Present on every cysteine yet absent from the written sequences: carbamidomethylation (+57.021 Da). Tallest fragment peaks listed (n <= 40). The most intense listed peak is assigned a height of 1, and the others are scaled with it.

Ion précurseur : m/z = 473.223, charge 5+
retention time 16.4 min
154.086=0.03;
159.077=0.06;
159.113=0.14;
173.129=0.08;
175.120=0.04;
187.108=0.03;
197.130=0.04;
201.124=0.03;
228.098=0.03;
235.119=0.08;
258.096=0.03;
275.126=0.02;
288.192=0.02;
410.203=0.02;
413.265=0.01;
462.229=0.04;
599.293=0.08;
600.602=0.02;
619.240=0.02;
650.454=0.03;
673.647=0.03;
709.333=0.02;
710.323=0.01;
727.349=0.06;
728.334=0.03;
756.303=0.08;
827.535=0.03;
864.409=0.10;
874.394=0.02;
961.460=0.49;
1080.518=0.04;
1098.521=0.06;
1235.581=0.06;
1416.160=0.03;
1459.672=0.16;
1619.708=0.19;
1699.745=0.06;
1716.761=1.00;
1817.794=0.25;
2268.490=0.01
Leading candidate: SASVSLTPCSHHHPHQHSAER 0.99
Bond coverage: 13 of 20
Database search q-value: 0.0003
Precursor neutral mass: 2361.079 Da
Marked peaks: 159.077 (b2), 159.113 (internal SV-CO), 173.129 (internal SL-CO), 175.120 (y1), 187.108 (internal SV), 201.124 (internal SL), 228.098 (b3-H2O), 235.119 (internal HP), 275.126 (internal HH), 462.229 (y4), 599.293 (y5), 619.240 (internal PCSHH), 709.333 (y6-H2O), 710.323 (y6-NH3), 727.349 (y6), 756.303 (internal PCSHHH), 864.409 (y7), 961.460 (y8), 1080.518 (y9-H2O), 1098.521 (y9), 1235.581 (y10), 1459.672 (y12), 1619.708 (y13), 1699.745 (y14-NH3), 1716.761 (y14), 1817.794 (y15)

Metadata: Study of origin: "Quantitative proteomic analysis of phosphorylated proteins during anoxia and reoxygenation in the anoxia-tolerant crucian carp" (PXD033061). Derived from Carassius carassius. Sample details: material: brain; extract: phosphopeptides (TiO2 enrichment). Protease: trypsin. Spectrometer: Q Exactive.